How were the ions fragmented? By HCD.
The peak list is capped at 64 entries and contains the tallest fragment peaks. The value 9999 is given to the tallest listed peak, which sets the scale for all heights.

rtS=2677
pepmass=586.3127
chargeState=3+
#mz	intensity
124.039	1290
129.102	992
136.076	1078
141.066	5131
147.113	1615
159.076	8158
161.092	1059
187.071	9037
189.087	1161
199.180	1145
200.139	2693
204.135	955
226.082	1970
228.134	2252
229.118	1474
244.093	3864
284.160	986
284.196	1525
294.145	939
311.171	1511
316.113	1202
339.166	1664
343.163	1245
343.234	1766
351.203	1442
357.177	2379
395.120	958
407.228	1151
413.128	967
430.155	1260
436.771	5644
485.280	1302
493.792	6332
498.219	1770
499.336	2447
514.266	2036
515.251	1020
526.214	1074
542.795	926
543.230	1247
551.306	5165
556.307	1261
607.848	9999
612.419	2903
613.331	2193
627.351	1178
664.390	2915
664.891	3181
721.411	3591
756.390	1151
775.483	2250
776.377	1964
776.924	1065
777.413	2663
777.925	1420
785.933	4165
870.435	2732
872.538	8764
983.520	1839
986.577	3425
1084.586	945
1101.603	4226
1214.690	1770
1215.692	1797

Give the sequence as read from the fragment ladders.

The precursor at m/z 586.3127 with charge 3+ has a neutral mass of 1755.916 Da.

In the y series, reading runs from the C-terminus and begins at water plus a proton (19.018):
y1 147.113: +128.095 = K
y3 343.234: +196.121 = a gap that may be P + V (this step gives no order)
y4 499.336: +156.102 = R
y5 612.419: +113.083 = L/I
y6 775.483: +163.064 = Y
y7 872.538: +97.055 = P
y8 986.577: +114.039 = N
y9 1101.603: +115.026 = D
y10 1214.690: +113.087 = L/I
From the last y ion to the whole peptide (MH+): 542.23 = an unresolved gap

We read the b series from the N-terminus, starting from a proton (1.007):
b? 187.071: +186.064 = a gap that may be W, or A + D, or E + G (this step gives no order)
b? 316.113: +129.042 = E
b? 430.155: +114.042 = N

b 430.155 plus y 1214.690 differs from the neutral mass plus two protons by 113.09 = L/I

That gives {186.064}ENLLDNPYLR{196.121}K; these steps do not settle the rest. Each L may be isoleucine.

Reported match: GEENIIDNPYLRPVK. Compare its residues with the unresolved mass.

- GE: calculated 186.064, observed 186.064
- PV: calculated 196.121, observed 196.121
Total: 1755.916 Da calculated, 1755.916 Da from the precursor.

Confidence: 0.99
Identified fragments: 147.11 (y(1) +K), 343.23 (y(3) +PV), 499.34 (y(4) +R), 612.42 (y(5) +L), 775.48 (y(6) +Y), 872.54 (y(7) +P), 436.77 (y(7)^2), 986.58 (y(8) +N), 493.79 (y(8)^2), 1101.60 (y(9) +D), 551.31 (y(9)^2), 1214.69 (y(10) +I), 607.85 (y(10)^2), 664.39 (y(11)^2 +I), 721.41 (y(12)^2 +N), 785.93 (y(13)^2 +E), 187.07 (b(2) +GE), 316.11 (b(3) +E), 430.16 (b(4) +N), 129.10 (y(1)-18), 485.28 (y(8)-17^2), 1084.59 (y(9)-17), 542.80 (y(9)-17^2), 776.92 (y(13)-18^2), 777.41 (y(13)-17^2), 413.13 (b(4)-17), 526.21 (b(5)-17), 159.08 (a(2)), 200.14 (int NI-28), 226.08 (int EN-18), 228.13 (int NI), 229.12 (int ID), 244.09 (int EN), 339.17 (int ENI-18), 343.16 (int IDN), 357.18 (int ENI), 136.08 (Imm-Y), 664.89 (y(11)^2 13C), 1215.69 (y(10) 13C)